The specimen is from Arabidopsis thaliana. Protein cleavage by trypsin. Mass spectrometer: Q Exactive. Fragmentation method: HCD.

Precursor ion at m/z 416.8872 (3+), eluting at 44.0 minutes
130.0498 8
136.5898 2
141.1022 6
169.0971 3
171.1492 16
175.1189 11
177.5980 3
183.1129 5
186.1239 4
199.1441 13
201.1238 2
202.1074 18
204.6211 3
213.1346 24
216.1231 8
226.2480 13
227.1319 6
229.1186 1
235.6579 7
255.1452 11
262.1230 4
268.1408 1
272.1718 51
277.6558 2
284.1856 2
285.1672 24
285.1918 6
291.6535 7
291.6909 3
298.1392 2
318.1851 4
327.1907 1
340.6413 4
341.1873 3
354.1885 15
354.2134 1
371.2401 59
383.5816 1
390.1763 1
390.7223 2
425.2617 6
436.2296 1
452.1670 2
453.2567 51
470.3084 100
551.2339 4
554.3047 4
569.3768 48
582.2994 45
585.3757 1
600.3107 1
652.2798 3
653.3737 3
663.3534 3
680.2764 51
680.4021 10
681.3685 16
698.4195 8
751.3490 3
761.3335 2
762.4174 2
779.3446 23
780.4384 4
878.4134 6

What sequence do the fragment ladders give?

Precursor m/z = 416.8872, charge = 3+, neutral mass = 1247.640 Da.

y series, read from the C-terminus, starting from water plus a proton (19.018):
y1 175.1189: +156.1011 = R
y2 272.1718: +97.0529 = P
y3 371.2401: +99.0683 = V
y4 470.3084: +99.0683 = V
y5 569.3768: +99.0684 = V
y6 698.4195: +129.0427 = E
From: last y ion; to: whole peptide (MH+); difference: 550.23 = an unassigned stretch

b ions read from the N-terminal end; the starting point is a proton (1.007):
b2 285.1672: +284.1599 = a gap that may be Q + R (this step gives no order)
b3 452.1670: +166.9998 = S(+79.97)
b4 551.2339: +99.0669 = V
b5 680.2764: +129.0425 = E
b6 779.3446: +99.0682 = V
b7 878.4134: +99.0688 = V
From the final b ion to the whole peptide (MH+ minus water): 352.22 = an unassigned stretch

Result: {284.1599}S(ph)VEVVVPR, incomplete where a mass is shown.

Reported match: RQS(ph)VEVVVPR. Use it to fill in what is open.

RQ accounts for the 284.1599 gap (calc. 284.160).
Peptide mass: 1247.639 Da (calculated).

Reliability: very strong
Fragment annotation: 175.1189 y1, 272.1718 y2, 136.5898 y2(2+), 371.2401 y3, 186.1239 y3(2+), 470.3084 y4, 235.6579 y4(2+), 569.3768 y5, 285.1918 y5(2+), 698.4195 y6, 285.1672 b2, 452.1670 b3, 551.2339 b4, 680.2764 b5, 340.6413 b5(2+), 779.3446 b6, 390.1763 b6(2+), 878.4134 b7, 255.1452 y2-NH3, 354.2134 y3-NH3, 680.4021 y6-H2O, 268.1408 b2-NH3, 354.1885 b3-H3PO4, 177.5980 b3-H3PO4(2+), 453.2567 b4-H3PO4, 227.1319 b4-H3PO4(2+), 582.2994 b5-H3PO4, 291.6535 b5-H3PO4(2+), 681.3685 b6-H3PO4, 761.3335 b6-H2O, 341.1873 b6-H3PO4(2+), 780.4384 b7-H3PO4, 390.7223 b7-H3PO4(2+), 652.2798 a5, 751.3490 a6, 171.1492 int. VV-CO, 199.1441 int. VV, 201.1238 int. VE-CO, 229.1186 int. VE